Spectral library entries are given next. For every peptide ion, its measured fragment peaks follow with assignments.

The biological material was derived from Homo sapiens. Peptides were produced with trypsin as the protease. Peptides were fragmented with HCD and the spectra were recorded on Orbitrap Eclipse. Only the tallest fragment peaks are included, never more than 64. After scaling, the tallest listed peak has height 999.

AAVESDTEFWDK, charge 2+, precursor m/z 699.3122
    1173.132	218
    1157.505	268
    1156.463	861 = y9
    1138.469	496 = y9-H2O
    1115.541	183
    1027.439	999 = y8
    940.402	277 = y7
    825.371	363 = y6
    724.334	259 = y5
    595.289	372 = y4
    571.996	232
    448.218	413 = y3
    320.594	189
    242.150	914 = b3
    230.415	170
    229.047	373
    229.016	532
    201.122	421
    197.128	402
    182.782	175
    175.118	247
    159.092	200 = imm W
    143.081	469 = b2
    136.075	217
    131.118	335
    129.102	290 = y1-H2O
Posterior probability: 0.99

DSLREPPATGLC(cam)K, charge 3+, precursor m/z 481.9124
    1410.330	150
    1267.109	146
    761.394	203
    750.386	160
    746.384	233 = y7
    734.385	156
    728.382	284 = y7-H2O
    712.307	135
    699.355	185
    698.342	628 = b6
    649.327	235 = y6
    648.307	286
    631.318	212 = y6-H2O
    601.293	999 = b5
    583.294	150
    578.296	646 = y5
    573.300	384 = a5
    523.246	152
    477.246	243 = y4
    472.251	349 = b4
    465.282	533
    464.294	238
    450.240	242
    449.729	219
    438.525	139
    422.277	214
    395.714	170
    349.674	223 = b6 2+
    326.206	232
    325.226	161
    321.006	122
    307.142	649 = y2
    251.151	193
    229.015	333
    223.155	363
    203.067	147 = b2
    175.119	381
    175.071	317 = a2
    173.129	370
    157.134	360
    147.113	309 = y1
    136.076	185
    130.085	166 = y1-NH3
    129.102	367 = y1-H2O
    120.081	374
Posterior probability: 0.99

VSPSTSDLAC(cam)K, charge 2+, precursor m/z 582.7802
    1108.239	209
    1106.339	208
    978.458	422 = y9
    881.404	447 = y8
    794.378	335 = y7
    693.316	220 = y6
    675.303	260 = y6-H2O
    606.295	244 = y5
    497.585	199
    489.730	999 = y9 2+
    433.222	188
    338.146	289
    284.171	196
    267.109	313
    263.873	192
    229.030	967
    187.108	356 = b2
    185.091	285 = SP internal
    159.114	250 = a2
    157.097	264 = SP-CO internal
    147.113	377 = y1
    129.102	524 = y1-H2O
Posterior probability: 0.99